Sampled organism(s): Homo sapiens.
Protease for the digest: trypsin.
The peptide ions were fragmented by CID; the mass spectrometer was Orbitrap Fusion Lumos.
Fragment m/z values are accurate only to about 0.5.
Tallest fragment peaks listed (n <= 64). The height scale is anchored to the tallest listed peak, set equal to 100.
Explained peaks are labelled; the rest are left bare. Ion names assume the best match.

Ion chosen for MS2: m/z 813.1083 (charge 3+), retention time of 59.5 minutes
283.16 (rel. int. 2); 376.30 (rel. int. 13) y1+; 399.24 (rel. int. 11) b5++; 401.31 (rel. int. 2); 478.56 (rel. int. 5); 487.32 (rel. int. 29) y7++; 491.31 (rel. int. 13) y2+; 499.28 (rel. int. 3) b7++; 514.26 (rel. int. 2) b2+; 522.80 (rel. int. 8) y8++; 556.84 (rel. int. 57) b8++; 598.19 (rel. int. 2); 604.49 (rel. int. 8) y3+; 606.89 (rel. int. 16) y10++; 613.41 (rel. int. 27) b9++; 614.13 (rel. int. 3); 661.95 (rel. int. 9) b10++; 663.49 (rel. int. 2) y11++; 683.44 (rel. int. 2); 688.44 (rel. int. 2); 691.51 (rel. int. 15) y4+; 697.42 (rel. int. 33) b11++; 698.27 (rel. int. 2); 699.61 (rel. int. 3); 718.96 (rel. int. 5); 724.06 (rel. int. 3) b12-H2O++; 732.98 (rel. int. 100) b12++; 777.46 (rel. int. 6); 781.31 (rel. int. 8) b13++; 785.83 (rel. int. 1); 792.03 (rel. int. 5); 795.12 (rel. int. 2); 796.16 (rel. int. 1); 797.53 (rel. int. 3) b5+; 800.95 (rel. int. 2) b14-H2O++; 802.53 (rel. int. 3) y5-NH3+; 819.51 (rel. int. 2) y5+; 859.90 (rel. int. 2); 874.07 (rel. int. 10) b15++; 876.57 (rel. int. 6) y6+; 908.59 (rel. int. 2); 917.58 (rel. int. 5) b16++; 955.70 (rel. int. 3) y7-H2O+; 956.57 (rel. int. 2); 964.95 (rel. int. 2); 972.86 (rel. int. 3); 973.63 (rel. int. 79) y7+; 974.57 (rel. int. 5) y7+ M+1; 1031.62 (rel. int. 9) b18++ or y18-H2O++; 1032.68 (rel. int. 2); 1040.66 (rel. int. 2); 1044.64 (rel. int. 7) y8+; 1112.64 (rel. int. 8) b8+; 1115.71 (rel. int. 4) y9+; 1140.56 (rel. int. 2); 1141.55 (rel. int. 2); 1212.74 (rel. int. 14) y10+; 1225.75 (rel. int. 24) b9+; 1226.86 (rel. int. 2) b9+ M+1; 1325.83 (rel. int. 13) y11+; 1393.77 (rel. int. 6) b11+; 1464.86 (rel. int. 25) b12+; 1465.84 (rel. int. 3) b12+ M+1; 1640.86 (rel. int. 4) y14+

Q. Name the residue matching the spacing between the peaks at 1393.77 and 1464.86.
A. The gap is 71.09, which matches alanine (A), residue mass 71.04.

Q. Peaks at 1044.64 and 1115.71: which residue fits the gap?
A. The gap comes to 71.07. The residue that fits is alanine (A), residue mass 71.04.

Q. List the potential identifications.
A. {"[TMT6plex]-QRPADAEDLPAAPGQSIDK[TMT6plex]": "95%"}

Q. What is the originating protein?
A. eEF1A lysine and N-terminal methyltransferase (METTL13, Q8N6R0), residues 448 to 466.

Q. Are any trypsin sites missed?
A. It has none.

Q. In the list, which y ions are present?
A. y1, y2, y3, y4, y5, y6, y7, y8, y9, y10, y11 and y14.

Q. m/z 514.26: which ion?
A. The identity of the m/z 514.26 peak is b2+: the first 2 residues (QR), charge 1+.